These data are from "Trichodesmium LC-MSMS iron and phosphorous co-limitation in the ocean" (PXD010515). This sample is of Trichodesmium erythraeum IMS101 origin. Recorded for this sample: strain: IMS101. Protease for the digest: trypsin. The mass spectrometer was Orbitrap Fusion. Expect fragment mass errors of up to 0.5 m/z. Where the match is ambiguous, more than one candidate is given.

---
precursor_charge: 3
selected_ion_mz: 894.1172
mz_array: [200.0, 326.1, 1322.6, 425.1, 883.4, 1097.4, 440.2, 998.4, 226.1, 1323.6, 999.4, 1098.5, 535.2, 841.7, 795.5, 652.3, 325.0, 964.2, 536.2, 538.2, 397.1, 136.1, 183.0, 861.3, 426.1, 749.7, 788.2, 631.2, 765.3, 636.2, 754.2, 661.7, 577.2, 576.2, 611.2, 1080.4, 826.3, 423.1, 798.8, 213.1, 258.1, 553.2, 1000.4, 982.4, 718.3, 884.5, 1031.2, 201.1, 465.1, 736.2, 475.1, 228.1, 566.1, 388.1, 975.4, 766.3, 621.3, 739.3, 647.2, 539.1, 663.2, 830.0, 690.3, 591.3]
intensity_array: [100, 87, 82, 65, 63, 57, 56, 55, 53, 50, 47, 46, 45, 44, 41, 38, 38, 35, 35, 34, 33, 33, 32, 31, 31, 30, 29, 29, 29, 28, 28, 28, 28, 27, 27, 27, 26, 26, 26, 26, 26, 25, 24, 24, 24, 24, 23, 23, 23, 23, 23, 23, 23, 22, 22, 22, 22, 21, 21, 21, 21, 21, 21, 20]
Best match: NLPDLVITDVMM[Oxidation]PQVDGYQFLQK
Certainty: uncertain, 55%
Close rivals: NLPDLVITDVM[Oxidation]MPQVDGYQFLQK (uncertain, 45%)
Precursor neutral mass: 2679.330 Da
Fragment ions for the first candidate: {"136.1": "imm Y", "200.0": "a2", "228.1": "b2", "258.1": "y2-NH3", "325.0": "b3", "388.1": "y3", "423.1": "b4-NH3", "440.2": "b4", "535.2": "y4", "553.2": "b5", "652.3": "b6", "661.7": "y11^2+", "663.2": "y5", "765.3": "b7", "826.3": "y6", "883.4": "y7", "884.5": "y7 isotope", "998.4": "y8", "1080.4": "b10 or y9-NH3", "1097.4": "y9", "1098.5": "y9 isotope", "1322.6": "y11", "1323.6": "y11 isotope"}